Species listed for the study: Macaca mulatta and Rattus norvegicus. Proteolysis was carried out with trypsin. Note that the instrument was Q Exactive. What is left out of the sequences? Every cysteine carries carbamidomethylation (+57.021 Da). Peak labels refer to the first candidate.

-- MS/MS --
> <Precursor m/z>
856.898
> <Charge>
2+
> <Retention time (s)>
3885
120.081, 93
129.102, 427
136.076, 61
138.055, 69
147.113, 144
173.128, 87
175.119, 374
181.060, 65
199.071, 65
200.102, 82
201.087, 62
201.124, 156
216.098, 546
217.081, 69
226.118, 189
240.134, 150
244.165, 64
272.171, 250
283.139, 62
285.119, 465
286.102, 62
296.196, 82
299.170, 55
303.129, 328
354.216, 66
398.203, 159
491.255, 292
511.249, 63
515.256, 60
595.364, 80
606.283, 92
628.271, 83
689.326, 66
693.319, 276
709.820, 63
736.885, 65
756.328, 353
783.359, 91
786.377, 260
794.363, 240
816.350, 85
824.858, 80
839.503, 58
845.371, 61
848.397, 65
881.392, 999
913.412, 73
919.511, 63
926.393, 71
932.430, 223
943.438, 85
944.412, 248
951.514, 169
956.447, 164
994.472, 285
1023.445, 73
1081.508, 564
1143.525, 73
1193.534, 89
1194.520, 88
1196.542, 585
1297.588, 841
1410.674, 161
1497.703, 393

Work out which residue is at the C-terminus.
Residue: arginine (R).

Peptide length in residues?
Peptide length = 16 residues.

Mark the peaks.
{"y1": 175.12, "y4": 491.26, "y5": 606.28, "y6": 693.32, "y7": 794.36, "y8": 881.39, "y9": 994.47, "y10": 1081.51, "y11": 1196.54, "y12": 1297.59, "y13": 1410.67, "y14": 1497.70, "b2": 216.10, "b3": 303.13, "b2-NH3": 199.07, "b3-H2O": 285.12, "b3-NH3": 286.10, "b4-H2O": 398.20, "prec-NH3²⁺": 848.40, "internal SL-CO": 173.13, "internal SL": 201.12, "internal TN[Deamidated]": 217.08}

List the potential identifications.
1. SQSLTN[Deamidated]SLSTSDTSQR, probability 0.99

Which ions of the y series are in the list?
y1, y4, y5, y6, y7, y8, y9, y10, y11, y12, y13 and y14.

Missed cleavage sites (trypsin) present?
Zero.